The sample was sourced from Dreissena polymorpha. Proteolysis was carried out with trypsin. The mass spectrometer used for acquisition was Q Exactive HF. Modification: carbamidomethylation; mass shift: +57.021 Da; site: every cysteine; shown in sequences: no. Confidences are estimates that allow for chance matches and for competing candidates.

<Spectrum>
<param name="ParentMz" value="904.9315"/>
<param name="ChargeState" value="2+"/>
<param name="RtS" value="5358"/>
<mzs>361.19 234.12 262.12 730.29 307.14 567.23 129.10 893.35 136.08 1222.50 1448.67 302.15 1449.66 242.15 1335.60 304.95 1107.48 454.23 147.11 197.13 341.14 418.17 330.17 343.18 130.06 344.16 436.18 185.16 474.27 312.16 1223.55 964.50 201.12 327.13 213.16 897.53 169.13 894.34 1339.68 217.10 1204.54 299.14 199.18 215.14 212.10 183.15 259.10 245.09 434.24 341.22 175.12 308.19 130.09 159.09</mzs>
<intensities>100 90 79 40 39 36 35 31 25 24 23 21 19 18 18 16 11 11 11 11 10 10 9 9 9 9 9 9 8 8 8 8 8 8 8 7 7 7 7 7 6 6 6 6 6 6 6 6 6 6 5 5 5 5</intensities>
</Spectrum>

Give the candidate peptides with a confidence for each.
NFVLLDTLYYMECK
Reliability: 99%
Alternative assignments: none close

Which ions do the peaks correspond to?
ion	m/z
b3	361.19
a2	234.12
b2	262.12
y5	730.29
y2	307.14
y4	567.23
y1-H2O	129.10
y6	893.35
imm(Y)	136.08
y9	1222.50
y11	1448.67
y10	1335.60
y8	1107.48
y1	147.11
int. TL-H2O	197.13
y3-H2O	418.17
b3-H2O	343.18
b3-NH3	344.16
y3	436.18
int. VL-CO	185.16
b4	474.27
int. YY	327.13
int. VL	213.16
int. YY-CO	299.14
int. TL	215.14
b2-NH3	245.09
y1-NH3	130.09

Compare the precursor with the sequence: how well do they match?
Calculated m/z: 904.9335; error: -2.2 ppm.

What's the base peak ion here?
The peak at m/z 361.19 is assigned to b3, which represents the first 3 residues (NFV), charge 1+.